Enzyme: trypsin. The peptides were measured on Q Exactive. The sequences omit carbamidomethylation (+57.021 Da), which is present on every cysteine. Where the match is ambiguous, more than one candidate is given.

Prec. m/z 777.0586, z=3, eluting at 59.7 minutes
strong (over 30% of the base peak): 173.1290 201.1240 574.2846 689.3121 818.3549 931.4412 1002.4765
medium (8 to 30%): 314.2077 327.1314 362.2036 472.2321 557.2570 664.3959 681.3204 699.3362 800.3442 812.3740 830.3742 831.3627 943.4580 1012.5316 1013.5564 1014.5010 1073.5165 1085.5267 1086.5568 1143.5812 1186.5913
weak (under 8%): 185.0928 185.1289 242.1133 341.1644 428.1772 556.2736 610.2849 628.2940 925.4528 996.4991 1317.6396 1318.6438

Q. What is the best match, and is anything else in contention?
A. SIIPSSGPTTAMLAAIEDPDNTK (0.99)

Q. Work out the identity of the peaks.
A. a2 (173.13) | int PS (185.09) | int LA (185.13) | b2 (201.12) | int SGP (242.11) | b3 (314.21) | int PDN (327.13) | y3 (362.20) | int PDNT (428.18) | y5-H2O (556.27) | y5-NH3 (557.26) | y5 (574.28) | y6 (689.31) | y7-H2O (800.34) | y7 (818.35) | y8 (931.44) | y9 (1002.48) | b11 (1012.53) | y10 (1073.52) | b12 (1143.58) | y11 (1186.59) | y12 (1317.64) | y12 isotope (1318.64)

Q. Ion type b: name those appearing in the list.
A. b2, b3, b11 and b12.

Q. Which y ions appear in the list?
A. y3, y5, y6, y7, y8, y9, y10, y11 and y12.